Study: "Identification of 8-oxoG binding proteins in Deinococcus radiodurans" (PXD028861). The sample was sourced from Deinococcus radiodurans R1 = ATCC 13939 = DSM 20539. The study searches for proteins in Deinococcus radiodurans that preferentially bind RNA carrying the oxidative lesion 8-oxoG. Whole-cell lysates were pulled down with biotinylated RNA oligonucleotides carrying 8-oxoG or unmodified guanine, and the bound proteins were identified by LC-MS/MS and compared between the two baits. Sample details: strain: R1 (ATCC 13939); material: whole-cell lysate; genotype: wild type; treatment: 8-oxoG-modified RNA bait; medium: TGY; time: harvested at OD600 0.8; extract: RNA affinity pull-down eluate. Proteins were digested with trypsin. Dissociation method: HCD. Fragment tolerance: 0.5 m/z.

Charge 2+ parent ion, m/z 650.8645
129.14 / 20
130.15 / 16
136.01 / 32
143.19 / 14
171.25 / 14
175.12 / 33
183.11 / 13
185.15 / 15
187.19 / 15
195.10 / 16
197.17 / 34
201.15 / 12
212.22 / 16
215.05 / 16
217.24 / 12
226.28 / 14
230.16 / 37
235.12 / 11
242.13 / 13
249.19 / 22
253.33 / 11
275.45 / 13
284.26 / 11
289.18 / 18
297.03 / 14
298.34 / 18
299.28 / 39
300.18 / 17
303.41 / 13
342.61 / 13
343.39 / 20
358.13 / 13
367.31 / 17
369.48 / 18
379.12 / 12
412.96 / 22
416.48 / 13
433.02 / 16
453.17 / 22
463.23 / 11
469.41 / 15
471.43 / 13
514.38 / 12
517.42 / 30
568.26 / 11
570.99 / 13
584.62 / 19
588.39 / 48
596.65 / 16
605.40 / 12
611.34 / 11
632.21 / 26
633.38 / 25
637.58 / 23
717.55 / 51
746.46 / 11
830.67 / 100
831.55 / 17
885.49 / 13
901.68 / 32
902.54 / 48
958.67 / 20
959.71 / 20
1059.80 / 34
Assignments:
y1	175.12
y2	303.41
y3	416.48
y4	517.42
y5	588.39
y6	717.55
y7	830.67
y8	958.67
y9	1059.80
b2	129.14
b3	242.13
b4	343.39
b5	471.43
b6	584.62
b9	885.49
y7 iso1	831.55
Top candidate: AGLTQLEATLQR, high
Mods: none
Chemical formula: C55H97N17O19
Precursor error: -0.2 ppm
Bond coverage: 10 of 11
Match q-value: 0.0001
Species: Deinococcus radiodurans